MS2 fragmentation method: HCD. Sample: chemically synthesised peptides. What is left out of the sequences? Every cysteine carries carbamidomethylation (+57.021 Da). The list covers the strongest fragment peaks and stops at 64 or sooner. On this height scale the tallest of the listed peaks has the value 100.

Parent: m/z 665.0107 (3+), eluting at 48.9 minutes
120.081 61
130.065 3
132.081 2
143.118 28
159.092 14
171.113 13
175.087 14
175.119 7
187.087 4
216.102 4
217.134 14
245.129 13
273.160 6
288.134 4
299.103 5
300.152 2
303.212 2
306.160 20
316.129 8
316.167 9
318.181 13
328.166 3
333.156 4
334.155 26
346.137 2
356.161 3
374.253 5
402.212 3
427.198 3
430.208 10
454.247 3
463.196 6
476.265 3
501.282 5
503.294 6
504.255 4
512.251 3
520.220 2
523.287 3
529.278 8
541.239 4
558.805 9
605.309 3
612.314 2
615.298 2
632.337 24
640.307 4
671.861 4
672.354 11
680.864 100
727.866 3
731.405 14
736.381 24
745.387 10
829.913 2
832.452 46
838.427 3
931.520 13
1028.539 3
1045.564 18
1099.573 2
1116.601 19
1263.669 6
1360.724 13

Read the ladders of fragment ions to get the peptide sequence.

The neutral mass is 1992.010 Da for the 3+ precursor at m/z 665.0107.

We read the y series from the C-terminus, starting from water plus a proton (19.018):
y1 175.119: +156.101 = R
y2 303.212: +128.093 = K
y3 374.253: +71.041 = A
y4 503.294: +129.041 = E
y5 632.337: +129.043 = E
y6 731.405: +99.068 = V
y7 832.452: +101.047 = T
y8 931.520: +99.068 = V
y9 1045.564: +114.044 = N
y10 1116.601: +71.037 = A
y11 1263.669: +147.068 = F
y12 1360.724: +97.055 = P
Step from the final y ion to the whole peptide (MH+): 632.29 = a gap (residues unknown)

b ions read from the N-terminal end; the starting point is a proton (1.007):
b2 171.113: +170.106 = perhaps A + V, or G + L/I (order unknown)
b3 318.181: +147.068 = F
b4 504.255: +186.074 = W

b 504.255 plus y 1360.724 differs from the neutral mass plus two protons by 129.05 = E

Reading, N- to C-terminus: <gap 170.106>FWEPFANVTVEEAKR (unresolved stretches are given as masses).

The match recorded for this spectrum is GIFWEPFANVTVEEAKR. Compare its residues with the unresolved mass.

170.106: GI, 170.106 by calculation
Total: 1992.011 Da calculated, 1992.010 Da from the precursor.

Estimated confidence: 99%
Identified fragments: 120.081 imm(F); 143.118 a2; 159.092 imm(W); 171.113 b2; 175.119 y1; 217.134 PF-28 internal; 245.129 PF internal; 288.134 WE-28 internal; 303.212 y2; 306.160 FW-28 internal; 316.129 WE internal; 316.167 PFA internal; 318.181 b3; 333.156 FAN internal; 334.155 FW internal; 374.253 y3; 430.208 PFAN internal; 463.196 FWE internal; 476.265 a4; 503.294 y4; 504.255 b4; 523.287 y9(2+); 529.278 PFANV internal; 558.805 y10(2+); 615.298 b5-18; 632.337 y5; 671.861 y12-18(2+); 672.354 y12-17(2+); 680.864 y12(2+); 731.405 y6; 736.381 y13-18(2+); 745.387 y13(2+); 829.913 y14-17(2+); 832.452 y7; 838.427 y14(2+); 931.520 y8; 1028.539 y9-17; 1045.564 y9; 1099.573 y10-17; 1116.601 y10; 1263.669 y11; 1360.724 y12